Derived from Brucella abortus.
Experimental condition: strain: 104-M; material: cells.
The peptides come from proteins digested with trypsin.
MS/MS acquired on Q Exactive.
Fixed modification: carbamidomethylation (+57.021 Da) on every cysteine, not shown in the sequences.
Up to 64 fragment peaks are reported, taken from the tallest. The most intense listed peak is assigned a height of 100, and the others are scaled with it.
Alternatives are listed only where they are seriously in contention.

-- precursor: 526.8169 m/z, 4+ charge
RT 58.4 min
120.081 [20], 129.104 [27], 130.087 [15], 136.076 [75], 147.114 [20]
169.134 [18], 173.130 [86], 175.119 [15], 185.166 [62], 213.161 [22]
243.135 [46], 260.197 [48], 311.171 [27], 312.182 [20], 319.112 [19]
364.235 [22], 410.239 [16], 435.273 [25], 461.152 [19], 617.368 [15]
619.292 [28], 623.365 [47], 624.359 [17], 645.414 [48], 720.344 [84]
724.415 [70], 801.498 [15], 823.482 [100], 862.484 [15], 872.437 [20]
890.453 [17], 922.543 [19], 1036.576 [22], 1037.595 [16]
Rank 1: LHIAPIVGAPVNVVTPLTHR
Probability: 99%
Not ruled out: none found
Calculated monoisotopic mass: 2103.2317 Da
Explained intensity: 37%
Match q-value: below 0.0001
Protein match: Lipoprotein, hypothetical (BruAb1_1521, Q57BY5)
Residues: 67-86
Species: Brucella abortus
Neutral mass: 2103.238 Da
Residues whose order the peaks leave open: L1-I3, P5-I6, V7-G8, A9-N12, P16-T18
Ion assignments: {"175.12": "y(1)", "311.17": "PVN internal", "312.18": "y(2)", "364.24": "b(3)", "410.24": "PVNV internal", "435.27": "b(4)", "623.37": "y(5)", "645.41": "b(6)", "724.42": "y(6)", "801.50": "b(8)", "823.48": "y(7)", "922.54": "y(8)"}